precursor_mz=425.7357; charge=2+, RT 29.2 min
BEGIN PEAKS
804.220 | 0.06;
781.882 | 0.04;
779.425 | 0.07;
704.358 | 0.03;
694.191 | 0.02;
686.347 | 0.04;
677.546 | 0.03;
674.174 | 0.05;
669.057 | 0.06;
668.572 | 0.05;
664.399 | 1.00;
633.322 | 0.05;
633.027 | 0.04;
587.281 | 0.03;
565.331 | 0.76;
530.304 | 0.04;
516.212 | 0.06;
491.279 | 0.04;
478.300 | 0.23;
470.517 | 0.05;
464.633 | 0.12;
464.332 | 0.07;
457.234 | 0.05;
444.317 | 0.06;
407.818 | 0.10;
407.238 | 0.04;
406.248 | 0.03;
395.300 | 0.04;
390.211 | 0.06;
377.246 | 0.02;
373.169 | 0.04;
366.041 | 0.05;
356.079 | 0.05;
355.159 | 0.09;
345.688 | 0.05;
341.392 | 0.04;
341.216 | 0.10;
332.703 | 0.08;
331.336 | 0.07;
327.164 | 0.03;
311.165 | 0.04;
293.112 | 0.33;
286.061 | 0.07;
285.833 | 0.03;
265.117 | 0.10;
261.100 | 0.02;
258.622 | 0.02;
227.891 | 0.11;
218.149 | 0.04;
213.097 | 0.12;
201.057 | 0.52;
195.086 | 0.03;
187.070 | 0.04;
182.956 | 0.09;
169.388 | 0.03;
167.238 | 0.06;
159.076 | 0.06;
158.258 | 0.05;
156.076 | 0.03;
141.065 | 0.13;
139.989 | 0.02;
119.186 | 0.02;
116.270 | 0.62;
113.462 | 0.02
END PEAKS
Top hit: ADVSFLAK
ID confidence: 99%
PTMs: none
Chemical formula: C39H63N9O12
Error: -3.3 ppm
Intensity explained: 38%
Cleavages seen: 6 of 7
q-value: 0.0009
Measured neutral mass: 849.457 Da
Residues whose order the peaks leave open: F5-L6
Fragment annotation: y6 = 664.399 | y5 = 565.331 | y4 = 478.300 | b4-H2O = 355.159 | y6++ = 332.703 | y7 = 779.425 | a2 = 159.076 | b6 = 633.322 | b2 = 187.070 | b7-H2O = 686.347 | y2 = 218.149 | b4 = 373.169 | b7 = 704.358

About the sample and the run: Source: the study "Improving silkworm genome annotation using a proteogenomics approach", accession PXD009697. The sample comes from Bombyx mori. Proteogenomic reannotation of the silkworm genome using about 9.8 million mass spectra pooled from earlier proteomics analyses of many silkworm tissues (silk glands, gonads, head, brain, endocrine glands, hemolymph, fat body, embryo) of domestic silkworm and posterior silk gland of wild silkworm. Spectra were searched to find new genes, splice variants and corrected gene models. Peptides were generated by digestion with trypsin. What were the spectra measured on? LTQ Orbitrap.